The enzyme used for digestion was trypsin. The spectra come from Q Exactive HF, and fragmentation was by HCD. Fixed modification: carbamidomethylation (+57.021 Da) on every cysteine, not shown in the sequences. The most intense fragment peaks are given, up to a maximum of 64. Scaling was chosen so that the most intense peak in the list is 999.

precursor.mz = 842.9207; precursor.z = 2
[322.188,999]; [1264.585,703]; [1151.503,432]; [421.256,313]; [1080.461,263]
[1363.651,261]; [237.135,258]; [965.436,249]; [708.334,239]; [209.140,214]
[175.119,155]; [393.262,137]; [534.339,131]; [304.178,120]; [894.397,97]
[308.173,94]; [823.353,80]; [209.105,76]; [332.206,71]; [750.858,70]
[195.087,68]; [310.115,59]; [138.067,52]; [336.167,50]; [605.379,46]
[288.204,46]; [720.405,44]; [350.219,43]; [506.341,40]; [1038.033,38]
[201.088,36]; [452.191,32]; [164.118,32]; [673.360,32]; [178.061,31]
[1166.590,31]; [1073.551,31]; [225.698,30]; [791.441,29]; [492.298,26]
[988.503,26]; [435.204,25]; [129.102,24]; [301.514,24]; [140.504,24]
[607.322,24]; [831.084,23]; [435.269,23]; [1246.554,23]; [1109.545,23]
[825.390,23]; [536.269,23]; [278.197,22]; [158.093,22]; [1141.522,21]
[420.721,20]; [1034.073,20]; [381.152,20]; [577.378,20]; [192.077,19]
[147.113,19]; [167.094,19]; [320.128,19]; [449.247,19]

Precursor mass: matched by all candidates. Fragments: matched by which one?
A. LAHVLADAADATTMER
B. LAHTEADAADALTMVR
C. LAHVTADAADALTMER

A, namely LAHVLADAADATTMER.

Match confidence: 99%
Annotated peaks: 158.09 -> y1-NH3 | 175.12 -> y1 | 209.11 -> AH internal | 209.14 -> HV-CO internal | 237.14 -> HV internal | 304.18 -> b3-H2O | 308.17 -> AHV internal | 322.19 -> b3 | 350.22 -> HVL internal | 393.26 -> a4 | 421.26 -> b4 | 435.20 -> y3 | 534.34 -> b5 | 577.38 -> a6 | 605.38 -> b6 | 708.33 -> y6 | 720.41 -> b7 | 750.86 -> y14++ | 791.44 -> b8 | 894.40 -> y8 | 965.44 -> y9 | 1080.46 -> y10 | 1151.50 -> y11 | 1264.59 -> y12 | 1363.65 -> y13